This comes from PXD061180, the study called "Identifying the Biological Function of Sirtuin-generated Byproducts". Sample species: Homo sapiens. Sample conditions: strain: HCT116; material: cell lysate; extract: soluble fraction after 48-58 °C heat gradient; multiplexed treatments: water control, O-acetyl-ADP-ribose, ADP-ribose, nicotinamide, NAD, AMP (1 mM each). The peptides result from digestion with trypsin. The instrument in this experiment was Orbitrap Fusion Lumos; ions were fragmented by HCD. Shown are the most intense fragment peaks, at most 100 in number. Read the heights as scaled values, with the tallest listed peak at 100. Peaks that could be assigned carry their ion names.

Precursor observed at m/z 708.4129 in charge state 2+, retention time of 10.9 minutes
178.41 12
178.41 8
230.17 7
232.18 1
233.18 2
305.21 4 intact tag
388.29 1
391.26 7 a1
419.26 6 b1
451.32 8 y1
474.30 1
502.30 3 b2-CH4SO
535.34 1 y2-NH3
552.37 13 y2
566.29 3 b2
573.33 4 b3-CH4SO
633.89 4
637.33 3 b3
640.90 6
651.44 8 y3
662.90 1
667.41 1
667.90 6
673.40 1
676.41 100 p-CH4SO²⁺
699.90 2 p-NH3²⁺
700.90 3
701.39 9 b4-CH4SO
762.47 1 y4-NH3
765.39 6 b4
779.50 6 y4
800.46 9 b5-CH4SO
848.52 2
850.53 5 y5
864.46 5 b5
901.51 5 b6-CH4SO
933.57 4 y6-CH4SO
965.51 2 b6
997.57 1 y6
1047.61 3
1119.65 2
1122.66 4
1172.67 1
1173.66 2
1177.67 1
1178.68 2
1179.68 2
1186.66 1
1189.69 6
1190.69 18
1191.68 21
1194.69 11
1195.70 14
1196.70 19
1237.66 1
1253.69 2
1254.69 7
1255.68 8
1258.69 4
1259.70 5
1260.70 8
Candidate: (tmtpro)-NM(ox)AQVTK(tmtpro) [0.99]
Calculated mass: 1414.8099 Da
Error: +0.9 ppm
Share of listed intensity explained: 52%
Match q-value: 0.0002
Organism: Homo sapiens
Neutral mass: 1414.811 Da